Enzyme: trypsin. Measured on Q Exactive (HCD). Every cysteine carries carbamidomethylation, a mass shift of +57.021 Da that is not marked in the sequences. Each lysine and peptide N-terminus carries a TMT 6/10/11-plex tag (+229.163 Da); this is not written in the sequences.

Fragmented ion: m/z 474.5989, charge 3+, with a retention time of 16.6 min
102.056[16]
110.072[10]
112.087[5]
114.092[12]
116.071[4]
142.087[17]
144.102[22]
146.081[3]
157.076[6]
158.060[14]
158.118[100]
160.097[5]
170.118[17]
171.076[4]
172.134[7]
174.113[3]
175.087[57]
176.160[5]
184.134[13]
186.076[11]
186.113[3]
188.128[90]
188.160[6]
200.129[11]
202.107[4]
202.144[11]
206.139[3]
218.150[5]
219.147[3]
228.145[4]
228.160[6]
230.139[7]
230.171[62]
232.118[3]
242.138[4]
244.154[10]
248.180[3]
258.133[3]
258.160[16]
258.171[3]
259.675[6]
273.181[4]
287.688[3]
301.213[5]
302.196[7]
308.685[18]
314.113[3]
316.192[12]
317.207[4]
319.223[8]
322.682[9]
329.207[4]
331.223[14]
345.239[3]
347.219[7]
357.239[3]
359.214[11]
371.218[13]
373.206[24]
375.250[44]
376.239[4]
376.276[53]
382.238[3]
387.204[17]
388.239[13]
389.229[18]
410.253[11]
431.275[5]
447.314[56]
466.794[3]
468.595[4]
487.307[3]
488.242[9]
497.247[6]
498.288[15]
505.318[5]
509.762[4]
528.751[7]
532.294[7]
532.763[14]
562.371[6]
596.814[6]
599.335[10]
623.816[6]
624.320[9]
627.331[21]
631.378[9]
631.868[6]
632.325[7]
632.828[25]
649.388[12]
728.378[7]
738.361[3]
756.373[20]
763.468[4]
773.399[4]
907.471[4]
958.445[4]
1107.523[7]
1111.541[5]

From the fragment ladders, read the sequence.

The precursor is at m/z 474.5989, its charge is 3+, and its neutral mass is 1420.775 Da.

Take water plus a proton (19.018) as the start and read the y series from the C-terminus:
y1 376.276: +357.258 = K(+229.16)
y2 447.314: +71.038 = A
y ion 649.388: +202.074 = perhaps A + M, or D + S (order unknown)
y ion 907.471: +258.083 = possibly E + E
From the final y ion to the full peptide (MH+): 514.31 = perhaps E + R, or V + W, after taking off the terminal +229.16 (order unknown)

b ladder as read from the N-terminus, with a proton (1.007) as the base:
b1 359.214: +358.207 = E with the terminal +229.16
b ion 773.399: +414.185 = a gap (residues unknown)
Difference between MH+ less water and the last b ion: 630.37 = a gap (residues unknown)

Across the two ladders, b 359.214 to the complement of y 907.471: 156.10 = R

That gives ER(258.083 Da)(202.074 Da)AK; these steps do not settle the rest.

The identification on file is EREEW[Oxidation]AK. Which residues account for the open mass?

EE accounts for the 258.083 gap (calc. 258.085).
W[Oxidation] accounts for the 202.074 gap (calc. 202.074).
Whole peptide: calculated 1420.772 Da, measured 1420.775.

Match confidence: very likely, 90%
Interpreted peaks: 102.056 imm(E) | 112.087 imm(R-NH3) | 230.171 intact tag | 258.160 b2++ | 322.682 b3++ | 331.223 a1+ | 359.214 b1+ | 376.276 y1+ | 387.204 b4++ | 447.314 y2+ | 468.595 p-H2O+++ | 488.242 b5++ | 498.288 b2-NH3+ | 532.294 y6++ | 627.331 b3-NH3+ | 631.378 y3-H2O+ | 649.388 y3+ | 756.373 b4-NH3+ | 773.399 b4+ | 907.471 y5+ | 958.445 b5-NH3+